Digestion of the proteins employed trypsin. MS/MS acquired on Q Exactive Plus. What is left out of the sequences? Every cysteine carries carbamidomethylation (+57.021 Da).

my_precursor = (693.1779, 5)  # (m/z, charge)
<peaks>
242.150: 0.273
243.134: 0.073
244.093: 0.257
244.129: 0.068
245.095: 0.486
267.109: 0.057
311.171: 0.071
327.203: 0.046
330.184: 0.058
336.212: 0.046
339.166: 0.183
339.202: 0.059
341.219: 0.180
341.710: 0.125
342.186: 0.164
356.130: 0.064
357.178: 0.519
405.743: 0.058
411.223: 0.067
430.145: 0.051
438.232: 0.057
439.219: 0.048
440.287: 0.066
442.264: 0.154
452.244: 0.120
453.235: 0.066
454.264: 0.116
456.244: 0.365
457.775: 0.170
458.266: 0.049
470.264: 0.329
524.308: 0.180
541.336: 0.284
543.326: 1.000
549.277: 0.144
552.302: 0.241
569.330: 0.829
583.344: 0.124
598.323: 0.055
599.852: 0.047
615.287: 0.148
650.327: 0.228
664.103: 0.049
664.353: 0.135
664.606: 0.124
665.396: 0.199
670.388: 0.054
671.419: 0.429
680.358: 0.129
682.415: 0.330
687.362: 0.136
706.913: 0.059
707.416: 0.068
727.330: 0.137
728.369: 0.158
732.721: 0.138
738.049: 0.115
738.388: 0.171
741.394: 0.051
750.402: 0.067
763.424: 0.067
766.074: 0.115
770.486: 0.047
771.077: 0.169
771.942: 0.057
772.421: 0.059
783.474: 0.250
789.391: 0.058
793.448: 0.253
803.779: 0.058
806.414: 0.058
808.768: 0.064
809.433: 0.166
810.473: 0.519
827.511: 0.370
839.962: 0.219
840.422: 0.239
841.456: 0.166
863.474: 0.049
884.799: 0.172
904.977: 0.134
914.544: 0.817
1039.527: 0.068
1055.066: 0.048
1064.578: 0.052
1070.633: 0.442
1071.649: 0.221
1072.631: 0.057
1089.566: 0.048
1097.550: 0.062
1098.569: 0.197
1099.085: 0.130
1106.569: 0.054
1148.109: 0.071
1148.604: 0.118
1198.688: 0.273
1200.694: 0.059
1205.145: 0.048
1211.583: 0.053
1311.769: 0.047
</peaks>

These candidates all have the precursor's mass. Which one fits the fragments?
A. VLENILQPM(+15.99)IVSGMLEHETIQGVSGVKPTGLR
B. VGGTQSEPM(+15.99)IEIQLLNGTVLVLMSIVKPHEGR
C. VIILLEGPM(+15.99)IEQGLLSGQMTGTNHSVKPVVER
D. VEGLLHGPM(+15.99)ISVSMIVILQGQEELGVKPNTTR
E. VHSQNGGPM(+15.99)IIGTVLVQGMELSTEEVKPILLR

VLENILQPM(+15.99)IVSGMLEHETIQGVSGVKPTGLR, candidate A. Matched b and y ions by option: 22 for A, 0 for B, 0 for C, 0 for D and 1 for E.

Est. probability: 0.95
Ions assigned: 242.150: LQ internal; 243.134: LE internal; 244.093: EN internal; 244.129: VSG internal; 245.095: PM(+15.99) internal; 267.109: EH internal; 327.203: y6-H2O^2; 336.212: y6^2; 339.166: LEN-H2O internal; 339.202: LQP internal; 341.219: NIL internal; 357.178: LEN internal; 405.743: y8-NH3^2; 438.232: b4-H2O; 439.219: b4-NH3; 456.244: b4; 457.775: y9^2; 470.264: LENI internal; 541.336: a5; 543.326: y5; 552.302: b5-NH3; 569.330: b5; 599.852: y12^2; 665.396: b6-NH3; 671.419: y6; 682.415: b6; 706.913: y14^2; 707.416: y14^2 13C; 732.721: y21^3; 770.486: y7; 793.448: b7-NH3; 810.473: b7; 827.511: y8; 839.962: y16^2; 884.799: y25^3; 914.544: y9; 1055.066: y20^2; 1070.633: y11; 1089.566: y21-H2O^2; 1098.569: y21^2; 1148.109: y22^2; 1148.604: y22^2 13C; 1198.688: y12; 1311.769: y13